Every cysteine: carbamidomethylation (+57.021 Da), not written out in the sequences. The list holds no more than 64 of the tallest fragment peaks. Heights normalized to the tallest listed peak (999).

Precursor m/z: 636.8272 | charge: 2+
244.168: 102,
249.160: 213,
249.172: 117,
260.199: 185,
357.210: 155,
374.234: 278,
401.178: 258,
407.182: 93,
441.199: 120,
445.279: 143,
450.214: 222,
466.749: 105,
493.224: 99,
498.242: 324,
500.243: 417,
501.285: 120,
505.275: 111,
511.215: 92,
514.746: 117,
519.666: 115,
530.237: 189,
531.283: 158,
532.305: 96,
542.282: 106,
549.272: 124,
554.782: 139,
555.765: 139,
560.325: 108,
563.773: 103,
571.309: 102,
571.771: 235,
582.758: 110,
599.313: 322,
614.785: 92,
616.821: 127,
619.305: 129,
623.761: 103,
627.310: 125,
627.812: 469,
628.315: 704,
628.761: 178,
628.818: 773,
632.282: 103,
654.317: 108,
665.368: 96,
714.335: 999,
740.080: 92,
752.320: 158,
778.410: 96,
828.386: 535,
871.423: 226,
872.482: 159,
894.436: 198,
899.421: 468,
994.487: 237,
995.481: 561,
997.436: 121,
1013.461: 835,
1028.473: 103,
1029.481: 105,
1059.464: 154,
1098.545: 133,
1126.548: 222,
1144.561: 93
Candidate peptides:
* REDVVDNANIK (near certain)
Modifications: none
Chemical formula: C52H89N17O20
Calculated monoisotopic mass: 1271.6470 Da
Share of listed intensity explained: 52%
Cleavages seen: 8 of 10
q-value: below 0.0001
Precursor neutral mass: 1271.640 Da
Stretches of unproven order: R1-D3
Explained peaks:
- 260.199: y2
- 357.210: y3-17
- 374.234: y3
- 401.178: b3
- 445.279: y4
- 450.214: b8^2+
- 500.243: b4
- 542.282: y5-17
- 563.773: b10^2+
- 599.313: b5
- 628.315: precursor-17^2+
- 628.818: precursor-17^2+ M+1
- 714.335: b6
- 828.386: b7
- 871.423: a8
- 872.482: y8
- 899.421: b8
- 1013.461: b9
- 1098.545: y10-18
- 1126.548: b10

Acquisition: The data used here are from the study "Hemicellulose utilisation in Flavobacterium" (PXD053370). Species sampled: Flavobacterium sp. F52. Sample details: strain: DSM2064 (UW101); material: whole cells; medium: minimal A medium with xyloglucan. The digestion used trypsin. MS used: Orbitrap Fusion.